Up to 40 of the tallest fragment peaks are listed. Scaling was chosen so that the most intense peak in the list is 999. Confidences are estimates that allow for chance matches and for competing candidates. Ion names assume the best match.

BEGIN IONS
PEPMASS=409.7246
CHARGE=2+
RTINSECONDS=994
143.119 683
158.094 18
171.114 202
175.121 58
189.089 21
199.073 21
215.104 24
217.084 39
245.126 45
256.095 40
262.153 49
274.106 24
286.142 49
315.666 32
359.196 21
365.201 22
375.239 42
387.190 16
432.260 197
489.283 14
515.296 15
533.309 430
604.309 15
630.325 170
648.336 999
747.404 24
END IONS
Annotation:
* 175.121 = y1 +R
* 262.153 = y2 +S
* 375.239 = y3 +I
* 432.260 = y4 +G
* 533.309 = y5 +T
* 648.336 = y6 +D
* 747.404 = y7 +V
* 171.114 = b2 +AV
* 286.142 = b3 +D
* 387.190 = b4 +T
* 158.094 = y1-NH3
* 245.126 = y2-NH3
* 515.296 = y5-H2O
* 630.325 = y6-H2O
* 315.666 = y6-H2O++
* 365.201 = y7-H2O++
* 143.119 = a2
* 359.196 = a4
* 189.089 = internal DT-CO
* 199.073 = internal DT-H2O
* 215.104 = internal VD
* 217.084 = internal DT
* 256.095 = internal DTG-H2O
* 274.106 = internal DTG
ID: AVDTGISR (confidence 99%)
Formula: C33H59N11O13
Theoretical neutral mass: 817.4294 Da
Backbone bonds with an ion: 7 of 7
From protein: DNA fragmentation factor subunit alpha (DFFA, O00273)
Organism: Homo sapiens
Order not fixed by the main ion series: none

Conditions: Taxonomy: Homo sapiens. Spectra were acquired by HCD fragmentation.